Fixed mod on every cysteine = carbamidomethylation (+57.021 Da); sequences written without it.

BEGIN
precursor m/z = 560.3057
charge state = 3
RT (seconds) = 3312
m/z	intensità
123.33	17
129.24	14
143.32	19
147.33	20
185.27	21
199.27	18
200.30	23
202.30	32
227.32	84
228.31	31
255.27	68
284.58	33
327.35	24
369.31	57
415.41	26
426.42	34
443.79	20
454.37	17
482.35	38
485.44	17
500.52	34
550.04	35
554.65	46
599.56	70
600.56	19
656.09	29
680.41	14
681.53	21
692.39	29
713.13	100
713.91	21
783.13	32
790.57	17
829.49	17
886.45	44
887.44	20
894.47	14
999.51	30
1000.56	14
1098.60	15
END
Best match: (+26.02)-VENIVVIGHSACGGIK 80%
Explained peaks:
147.33: y1
692.39: y7
829.49: y8
415.41: y8 2+
886.45: y9
443.79: y9 2+
999.51: y10
500.52: y10 2+
1098.60: y11
550.04: y11 2+
599.56: y12 2+
656.09: y13 2+
713.13: y14 2+
255.27: b2
369.31: b3
185.27: b3 2+
482.35: b4
680.41: b6
129.24: y1-H2O
485.44: b9-H2O 2+
227.32: a2
454.37: a4
554.65: parent-H2O 3+
887.44: y9 13C
1000.56: y10 13C

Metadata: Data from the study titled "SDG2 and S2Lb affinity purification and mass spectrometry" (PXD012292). The material is from Arabidopsis thaliana. Affinity purification-mass spectrometry was used to identify proteins interacting with the Arabidopsis histone H3K4 methyltransferase SDG2 and the COMPASS-like subunit S2Lb. Immunoprecipitates from myc-SDG2 and S2Lb-GFP expressing seedlings were compared with wild-type seedling controls across biological replicates. Recorded for this sample: material: seedlings; time: 10 days old. The peptides come from proteins digested with trypsin. Instrument | Orbitrap Fusion. Fragments were measured at unit resolution, so match them within 0.5 m/z.